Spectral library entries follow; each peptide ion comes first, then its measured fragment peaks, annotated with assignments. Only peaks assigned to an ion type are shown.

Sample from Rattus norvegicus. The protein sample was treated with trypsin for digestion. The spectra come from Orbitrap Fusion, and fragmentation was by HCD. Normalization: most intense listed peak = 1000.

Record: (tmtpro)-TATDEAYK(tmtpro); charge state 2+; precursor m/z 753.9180
1101.573:144 y7, 1056.516:369 b7
1030.536:184 y6, 1028.520:108 a7
929.489:170 y5, 893.453:752 b6
865.460:121 a6, 822.416:697 b5
814.462:401 y4, 796.454:120 y4-H2O
794.421:138 a5, 744.914:92 parent-H2O(2+)
693.373:1000 b4, 685.420:403 y3
614.383:572 y2, 578.346:207 b3
550.352:50 a3, 477.299:400 b2
459.289:91 b2-H2O, 451.320:923 y1
449.305:46 a2, 417.162:51 ATDE internal
406.262:700 b1, 378.267:149 a1
305.214:452 tag ion
ID confidence: 0.99

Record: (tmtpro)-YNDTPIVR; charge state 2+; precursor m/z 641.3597
895.452:43 b5, 798.395:246 b4
780.386:89 b4-H2O, 697.347:423 b3
585.371:1000 y5, 582.320:78 b2
567.362:58 y5-H2O, 484.324:225 y4
468.277:115 b1, 467.297:194 y4-NH3
440.282:85 a1, 312.192:59 TPI internal
310.212:51 PIV internal, 305.214:213 tag ion
274.187:101 y2, 257.161:207 y2-NH3
175.119:776 y1, 158.092:83 y1-NH3
157.108:49 y1-H2O, 136.076:74 immonium Y
ID confidence: 0.99

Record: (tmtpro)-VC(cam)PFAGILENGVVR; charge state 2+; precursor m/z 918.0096
1431.741:114 y13, 1271.711:213 y12
1050.580:72 b7+i, 1049.577:60 b7
1027.589:89 y10, 957.555:140 y9+i
956.551:136 y9, 936.493:168 b6
879.472:80 b5, 808.435:80 b4
786.447:82 y7, 673.362:54 y6
564.313:425 b2, 544.320:380 y5
536.318:140 a2, 527.293:100 y5-NH3
486.271:65 PFAGI internal, 476.196:68 C(cam)PFA internal
430.277:126 y4, 405.159:124 C(cam)PF internal
404.283:1000 b1, 376.288:610 a1
373.187:100 PFAG internal, 316.165:54 PFA internal
305.214:513 tag ion, 274.187:54 y2
271.140:54 NGV internal, 257.161:115 y2-NH3
175.119:443 y1
ID confidence: 0.99

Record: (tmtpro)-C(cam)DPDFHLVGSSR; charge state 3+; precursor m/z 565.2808
1114.563:130 y10, 1017.510:51 y9
939.420:342 b5, 911.425:136 a5
902.484:134 y8, 792.351:627 b4
755.415:236 y7, 618.356:1000 y6
610.298:49 PDFHL internal, 601.330:43 y6-NH3
600.346:42 y6-H2O, 580.272:886 b2
557.785:94 y10(2+), 538.743:133 b6(2+)
509.259:28 y9(2+), 505.273:979 y5
497.214:88 PDFH internal, 488.246:64 y5-NH3
487.262:39 y5-H2O, 465.245:130 b1
451.745:67 y8(2+), 437.250:29 a1
406.204:450 y4, 400.161:36 DFH internal
398.218:102 FHL internal, 389.178:106 y4-NH3
388.193:28 y4-H2O, 378.211:221 y7(2+)
360.155:45 PDF internal, 349.183:55 y3
332.157:39 y3-NH3, 305.214:56 tag ion
285.134:265 FH internal, 262.151:52 y2
257.139:126 FH-CO internal, 251.150:150 HL internal
245.124:103 y2-NH3, 223.155:135 HL-CO internal
213.160:29 LV internal, 213.087:173 DP internal
185.165:38 LV-CO internal, 185.092:46 DP-CO internal
175.119:214 y1, 158.092:92 y1-NH3
120.081:313 immonium F
ID confidence: 0.99

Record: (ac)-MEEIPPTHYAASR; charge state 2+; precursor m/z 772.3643
999.500:744 y9, 982.481:98 y9-NH3
981.491:45 y9-H2O, 902.448:225 y8
805.395:70 y7, 704.347:119 y6
667.321:37 PPTHYA internal, 596.283:56 PPTHY internal
567.288:147 y5, 500.254:320 y9(2+)
451.728:163 y8(2+), 442.723:28 y8-H2O(2+)
433.219:73 PPTH internal, 432.143:217 b3
404.225:105 y4, 403.201:60 y7(2+)
402.177:24 THY internal, 352.677:118 y6(2+)
336.167:31 PTH internal, 333.188:33 y3
303.101:626 b2, 301.129:40 HY internal
296.161:40 PPT internal, 273.135:26 HY-CO internal
262.151:31 y2, 259.092:1000 EE internal
241.082:325 EE-H2O internal, 239.114:34 TH internal
231.098:103 EE-CO internal, 195.113:38 PP internal
175.119:98 y1, 174.058:685 b1
146.063:299 a1
ID confidence: 0.99

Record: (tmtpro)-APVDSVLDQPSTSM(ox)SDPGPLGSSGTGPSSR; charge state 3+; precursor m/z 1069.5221
1441.672:74 y16-H2O+i, 1440.668:55 y16-H2O
1256.621:1000 y14, 1239.607:61 y14-NH3
1229.667:194 b9, 1159.569:138 y13
1102.545:172 y12, 1101.610:328 b8
1005.494:59 y11, 986.582:165 b7
892.411:258 y10, 873.499:477 b6
855.490:111 b6-H2O, 845.504:100 a6
835.390:94 y9, 774.431:572 b5
756.420:345 b5-H2O, 748.358:114 y8
687.399:434 b4, 661.326:111 y7
628.814:181 y14(2+), 572.372:239 b3
551.778:73 y12(2+), 503.257:141 y5
446.236:58 y4, 399.188:61 PVDS internal
376.251:881 b1, 348.256:115 a1
312.155:112 PVD internal, 305.214:146 tag ion
302.135:47 VDS internal, 229.118:55 LD internal
189.087:79 ST internal, 175.119:110 y1
ID confidence: 0.99